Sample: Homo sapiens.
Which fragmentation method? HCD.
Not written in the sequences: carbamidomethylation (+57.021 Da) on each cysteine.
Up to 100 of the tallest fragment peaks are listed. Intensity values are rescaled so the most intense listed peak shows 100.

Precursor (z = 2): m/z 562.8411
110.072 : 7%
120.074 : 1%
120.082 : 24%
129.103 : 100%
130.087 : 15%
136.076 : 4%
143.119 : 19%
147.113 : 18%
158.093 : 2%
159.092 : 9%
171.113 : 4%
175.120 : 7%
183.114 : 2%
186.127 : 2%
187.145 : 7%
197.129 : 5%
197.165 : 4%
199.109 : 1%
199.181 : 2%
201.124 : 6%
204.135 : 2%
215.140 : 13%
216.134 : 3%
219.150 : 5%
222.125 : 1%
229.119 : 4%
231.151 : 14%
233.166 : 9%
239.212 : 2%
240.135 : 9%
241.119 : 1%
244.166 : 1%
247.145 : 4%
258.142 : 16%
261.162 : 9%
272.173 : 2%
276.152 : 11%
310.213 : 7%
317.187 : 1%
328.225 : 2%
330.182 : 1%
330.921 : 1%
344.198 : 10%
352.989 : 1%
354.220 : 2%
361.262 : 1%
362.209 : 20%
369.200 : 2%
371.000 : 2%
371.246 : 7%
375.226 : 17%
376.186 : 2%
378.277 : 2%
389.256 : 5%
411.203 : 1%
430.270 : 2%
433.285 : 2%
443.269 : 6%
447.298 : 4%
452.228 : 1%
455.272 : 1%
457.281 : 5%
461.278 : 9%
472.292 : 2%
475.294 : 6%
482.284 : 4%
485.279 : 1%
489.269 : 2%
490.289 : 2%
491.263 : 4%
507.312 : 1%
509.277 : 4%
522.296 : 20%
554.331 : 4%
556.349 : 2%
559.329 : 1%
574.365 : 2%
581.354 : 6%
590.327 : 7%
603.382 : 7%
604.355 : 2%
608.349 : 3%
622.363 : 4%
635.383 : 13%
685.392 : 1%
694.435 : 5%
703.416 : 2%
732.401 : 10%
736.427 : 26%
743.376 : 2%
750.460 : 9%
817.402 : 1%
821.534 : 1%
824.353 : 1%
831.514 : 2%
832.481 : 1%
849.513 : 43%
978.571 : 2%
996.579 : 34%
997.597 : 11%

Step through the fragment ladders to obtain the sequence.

The neutral mass of the precursor (m/z 562.8411, 2+) is 1123.668 Da.

We read the y series from the C-terminus, starting from water plus a proton (19.018):
y1 147.113: +128.095 = K
y2 276.152: +129.039 = E
y3 375.226: +99.074 = V
y4 522.296: +147.070 = F
y5 635.383: +113.087 = L/I
y6 736.427: +101.044 = T
y8 996.579: +260.152 = a gap that fits F + L/I (order open)
Delta mass, final y ion to intact peptide (MH+): 128.10 = K

Here is the b series, read from the N-terminus and starting from a proton (1.007):
b? 389.256: +388.249 = a gap, left open
b? 603.382: +214.126 = a gap that fits L/I + T (order open)
b? 750.460: +147.078 = F
b? 849.513: +99.053 = V
b? 978.571: +129.058 = E
End of the b ladder to MH+ - H2O: 128.09 = K

Partial sequence: K[260.152]TLFVEK. Leu and Ile weigh the same, so both are written L.

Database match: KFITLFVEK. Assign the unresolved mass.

- FI: calculated 260.152, observed 260.152
Peptide mass: 1123.664 Da (calculated).

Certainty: 99%
Fragment ions: {"immonium F": 120.082, "y1-H2O": 129.103, "y1-NH3": 130.087, "y1": 147.113, "y2-H2O": 258.142, "y2": 276.152, "internal ITL-H2O": 310.213, "internal ITL": 328.225, "internal FIT-H2O": 344.198, "a3": 361.262, "internal FIT": 362.209, "b3-H2O": 371.246, "y3": 375.226, "internal FVE": 376.186, "b3": 389.256, "internal TLFV": 461.278, "b4-H2O": 472.292, "internal FITL": 475.294, "internal LFVE": 489.269, "y4": 522.296, "precursor-NH3++": 554.331, "b5": 603.382, "y5": 635.383, "y6": 736.427, "b6": 750.460, "a7": 821.534, "b7-H2O": 831.514, "b7": 849.513, "b8": 978.571, "y8": 996.579}